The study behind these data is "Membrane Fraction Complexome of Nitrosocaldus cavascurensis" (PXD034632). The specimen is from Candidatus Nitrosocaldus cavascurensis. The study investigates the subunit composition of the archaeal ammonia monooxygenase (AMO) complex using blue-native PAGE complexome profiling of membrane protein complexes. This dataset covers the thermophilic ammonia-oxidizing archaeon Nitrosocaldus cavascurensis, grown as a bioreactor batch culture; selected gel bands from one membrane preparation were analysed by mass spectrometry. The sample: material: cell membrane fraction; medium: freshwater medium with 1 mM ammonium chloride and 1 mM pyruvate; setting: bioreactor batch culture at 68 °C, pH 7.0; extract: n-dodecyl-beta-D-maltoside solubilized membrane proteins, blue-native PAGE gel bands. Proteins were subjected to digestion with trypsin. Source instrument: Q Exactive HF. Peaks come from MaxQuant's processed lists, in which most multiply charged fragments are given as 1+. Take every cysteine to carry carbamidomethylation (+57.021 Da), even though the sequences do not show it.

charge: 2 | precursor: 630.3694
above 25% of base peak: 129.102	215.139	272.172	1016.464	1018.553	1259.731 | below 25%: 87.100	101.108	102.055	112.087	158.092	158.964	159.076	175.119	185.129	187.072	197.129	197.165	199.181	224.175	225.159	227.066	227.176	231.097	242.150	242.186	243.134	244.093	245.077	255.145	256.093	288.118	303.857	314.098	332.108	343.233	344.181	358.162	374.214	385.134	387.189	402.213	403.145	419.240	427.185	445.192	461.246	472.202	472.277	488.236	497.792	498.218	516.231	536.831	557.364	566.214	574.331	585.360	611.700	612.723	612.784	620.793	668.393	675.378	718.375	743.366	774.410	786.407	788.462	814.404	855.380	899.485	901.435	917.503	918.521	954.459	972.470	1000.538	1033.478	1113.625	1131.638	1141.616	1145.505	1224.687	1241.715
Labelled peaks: y1 (175.119), y3 (374.214), y4 (461.246), y5 (574.331), y6 (675.378), y7 (788.462), y8 (917.503), y9 (1018.553), y10 (1131.638), b2 (242.186), b3 (343.233), b4 (472.277), b5 (585.360), y1-NH3 (158.092), y8-H2O (899.485), y9-H2O (1000.538), y10-H2O (1113.625), b2-H2O (224.175), b2-NH3 (225.159), b6-H2O (668.393), a1 (101.108), a5 (557.364), prec (1259.731), internal LTE (344.181), imm(E) (102.055), imm(R-NH3) (112.087)
Interpretation: KLTELTLSAQR, probability 0.99
Elemental formula: C54H98N16O18; Calculated mass: 1258.7245 Da; Mass error: -0.2 ppm; Intensity explained: 40%; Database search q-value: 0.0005; Organism: Candidatus Nitrosocaldus; Observed mass: 1258.724 Da; Residues whose order the peaks leave open: A9-Q10